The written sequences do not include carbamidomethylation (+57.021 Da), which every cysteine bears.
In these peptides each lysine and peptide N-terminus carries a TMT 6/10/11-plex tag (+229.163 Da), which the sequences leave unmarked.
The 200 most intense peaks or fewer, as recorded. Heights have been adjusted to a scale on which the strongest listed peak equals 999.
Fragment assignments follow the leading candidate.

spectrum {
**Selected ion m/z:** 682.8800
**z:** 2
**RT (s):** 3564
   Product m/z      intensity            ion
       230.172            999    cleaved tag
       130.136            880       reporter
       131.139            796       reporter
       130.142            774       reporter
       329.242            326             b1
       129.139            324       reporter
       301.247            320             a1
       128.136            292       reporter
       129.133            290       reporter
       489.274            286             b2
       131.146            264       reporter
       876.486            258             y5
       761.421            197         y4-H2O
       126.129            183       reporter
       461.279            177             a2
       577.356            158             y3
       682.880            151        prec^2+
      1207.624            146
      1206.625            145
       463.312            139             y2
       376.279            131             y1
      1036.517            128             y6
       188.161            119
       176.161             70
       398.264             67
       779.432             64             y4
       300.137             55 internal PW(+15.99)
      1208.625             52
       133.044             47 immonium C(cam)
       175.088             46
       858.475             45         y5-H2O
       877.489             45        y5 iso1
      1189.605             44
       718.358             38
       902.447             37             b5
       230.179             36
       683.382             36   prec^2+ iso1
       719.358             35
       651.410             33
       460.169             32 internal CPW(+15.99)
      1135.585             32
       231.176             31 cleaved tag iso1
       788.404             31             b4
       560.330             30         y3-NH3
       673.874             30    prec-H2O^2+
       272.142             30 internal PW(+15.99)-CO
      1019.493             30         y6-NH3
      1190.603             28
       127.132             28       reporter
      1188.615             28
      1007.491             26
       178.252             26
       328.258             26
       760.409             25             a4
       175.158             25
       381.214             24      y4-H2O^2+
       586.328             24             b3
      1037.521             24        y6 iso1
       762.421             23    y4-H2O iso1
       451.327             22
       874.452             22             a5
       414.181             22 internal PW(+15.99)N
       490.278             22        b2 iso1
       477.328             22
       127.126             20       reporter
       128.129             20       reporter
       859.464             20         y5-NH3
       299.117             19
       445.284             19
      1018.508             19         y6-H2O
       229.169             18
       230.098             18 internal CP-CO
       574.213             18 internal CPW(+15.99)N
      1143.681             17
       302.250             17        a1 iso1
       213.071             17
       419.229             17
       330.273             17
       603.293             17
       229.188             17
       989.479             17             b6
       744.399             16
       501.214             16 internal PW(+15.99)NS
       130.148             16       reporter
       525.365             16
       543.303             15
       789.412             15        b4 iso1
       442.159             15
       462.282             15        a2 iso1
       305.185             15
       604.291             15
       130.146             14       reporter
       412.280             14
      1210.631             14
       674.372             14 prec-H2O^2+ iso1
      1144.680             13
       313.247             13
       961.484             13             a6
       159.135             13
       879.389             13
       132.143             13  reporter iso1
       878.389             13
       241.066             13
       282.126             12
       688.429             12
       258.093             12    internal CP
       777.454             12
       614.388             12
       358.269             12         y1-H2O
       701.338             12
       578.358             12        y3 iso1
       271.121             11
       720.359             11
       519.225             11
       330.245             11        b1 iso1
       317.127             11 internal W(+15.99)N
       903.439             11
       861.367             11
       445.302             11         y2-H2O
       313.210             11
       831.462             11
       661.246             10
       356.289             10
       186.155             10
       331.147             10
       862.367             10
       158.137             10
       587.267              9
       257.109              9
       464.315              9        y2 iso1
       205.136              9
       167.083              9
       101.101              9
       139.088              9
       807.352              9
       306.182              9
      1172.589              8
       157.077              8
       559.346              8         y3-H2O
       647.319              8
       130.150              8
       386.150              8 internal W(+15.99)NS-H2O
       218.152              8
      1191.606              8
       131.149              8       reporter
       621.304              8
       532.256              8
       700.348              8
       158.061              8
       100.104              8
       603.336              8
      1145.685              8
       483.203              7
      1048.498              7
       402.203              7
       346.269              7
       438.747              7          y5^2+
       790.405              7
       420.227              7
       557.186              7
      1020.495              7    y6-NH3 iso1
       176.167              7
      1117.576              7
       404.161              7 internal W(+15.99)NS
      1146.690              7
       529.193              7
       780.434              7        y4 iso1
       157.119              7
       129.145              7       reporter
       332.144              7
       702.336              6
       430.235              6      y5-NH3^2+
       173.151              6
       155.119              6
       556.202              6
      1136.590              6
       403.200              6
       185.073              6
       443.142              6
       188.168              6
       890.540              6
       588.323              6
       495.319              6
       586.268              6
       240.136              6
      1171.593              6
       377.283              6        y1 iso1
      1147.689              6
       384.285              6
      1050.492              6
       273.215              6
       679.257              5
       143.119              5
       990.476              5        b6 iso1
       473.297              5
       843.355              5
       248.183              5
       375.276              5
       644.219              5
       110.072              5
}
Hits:
- VCPW(+15.99)NSK, 90%
Modified residues: oxidation on W4; Formula: C55[13C]8H99N13[15N]2O16S; Calculated monoisotopic mass: 1363.7324 Da; Error: +9.6 ppm; Cleavages seen: 6 of 6; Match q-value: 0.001; Measured neutral mass: 1363.745 Da; Stretches of unproven order: none

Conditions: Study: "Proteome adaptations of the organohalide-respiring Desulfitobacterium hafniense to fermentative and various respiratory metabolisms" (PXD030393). Organism: Desulfitobacterium hafniense DCB-2. The sample: strain: DCB-2; material: cells; extract: OFF-Gel peptide fraction; fraction: 12. The proteins had been digested by trypsin. These are HCD spectra acquired on Orbitrap Fusion Lumos.